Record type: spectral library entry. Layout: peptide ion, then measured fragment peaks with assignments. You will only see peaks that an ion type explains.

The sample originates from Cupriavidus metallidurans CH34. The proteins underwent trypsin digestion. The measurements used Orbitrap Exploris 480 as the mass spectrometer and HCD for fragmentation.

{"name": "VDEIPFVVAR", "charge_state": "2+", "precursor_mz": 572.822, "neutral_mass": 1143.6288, "mz_values": [120.08,158.09,175.12,187.11,215.10,215.14,217.08,217.13,229.13,243.13,245.08,245.13,246.16,316.15,326.14,328.20,344.14,344.20,344.71,345.22,358.16,429.23,443.26,444.29,457.23,514.30,591.36,671.38,688.41,801.50,930.53,1045.57], "intensity_values": [5,1,9,11,45,3,1,5,1,2,12,9,2,5,2,2,40,9,8,4,3,3,3,5,1,1,6,5,100,6,9,8], "annotation": ["Imm-F","y1-NH3","y1","a2","b2","internal EI-CO","internal DE-CO","internal PF-CO","y2-NH3","internal EI","internal DE","internal PF","y2","a3","b3-H2O","y3-NH3","b3","internal PFV","y6++","y3","internal DEI","a4","internal PFVV","y4","b4","internal PFVVA","y5","y6-NH3","y6","y7","y8","y9"]}
Assignment confidence: 0.99

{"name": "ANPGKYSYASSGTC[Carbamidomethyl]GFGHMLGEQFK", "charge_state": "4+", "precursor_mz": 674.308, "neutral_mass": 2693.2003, "mz_values": [186.09,283.18,294.18,315.13,405.22,422.24,446.24,533.27,608.30,625.81,696.33,705.82,721.39,784.85,819.36,828.37,852.43,863.38,871.89,1046.51,1250.60], "intensity_values": [100,50,61,14,23,14,37,21,55,18,25,33,41,29,13,20,51,13,26,45,29], "annotation": ["b2","internal PGK","y2","internal GEQ","y3-NH3","y3","internal PGKY","y4-H2O","y5","y11++","internal PGKYSY","y12++","y6","y14++","y15-H2O++","y15++","y7","y16-NH3++","y16++","y9","y11"]}
Assignment confidence: 0.99

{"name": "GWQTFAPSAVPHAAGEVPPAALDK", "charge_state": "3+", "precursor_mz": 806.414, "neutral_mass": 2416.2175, "mz_values": [185.09,212.10,216.11,230.11,235.12,238.12,244.11,249.12,256.13,262.14,266.15,306.16,315.15,337.19,355.20,372.17,375.22,446.26,455.20,473.21,563.26,565.30,614.35,638.34,686.86,711.40,810.47,863.96,899.48,996.54,1067.57,1138.61,1372.72], "intensity_values": [13,23,35,13,36,17,45,7,28,22,9,9,7,13,15,14,12,9,11,11,13,16,10,9,32,100,11,19,10,16,20,20,59], "annotation": ["internal PS","internal QT-H2O","a2","internal QT","internal PH","internal APS-H2O","b2","internal TF","internal APS","y2","internal PPA","internal PHA","internal WQ","internal PPAA","internal PSAV","b3","y3","y4","b4-H2O","b4","internal WQTF","internal PPAALD","y6","y13++","y14++","y7","y8","y18++","y19++","y10","y11","y12","y14"]}
Assignment confidence: 0.99

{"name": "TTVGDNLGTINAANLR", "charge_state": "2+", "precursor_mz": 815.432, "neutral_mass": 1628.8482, "mz_values": [157.10,173.13,175.12,185.09,186.09,201.12,203.10,272.13,284.16,287.10,385.22,386.17,400.18,402.25,473.28,544.32,658.36,701.34,771.45,872.49,911.50,912.50,929.52,1042.60,1156.64,1271.67,1311.66,1328.69,1427.77], "intensity_values": [9,8,17,28,5,7,22,4,13,8,6,5,4,8,10,7,31,7,18,20,7,7,100,22,20,11,7,37,6], "annotation": ["internal VG","internal TV-CO","y1","b2-H2O","internal NA","internal TV","b2","internal VGD","b3-H2O","internal GDN","y3-NH3","internal VGDN","internal GDNL","y3","y4","y5","y6","b7","y7","y8","y9-H2O","y9-NH3","y9","y10","y11","y12","y13-NH3","y13","y14"]}
Assignment confidence: 0.99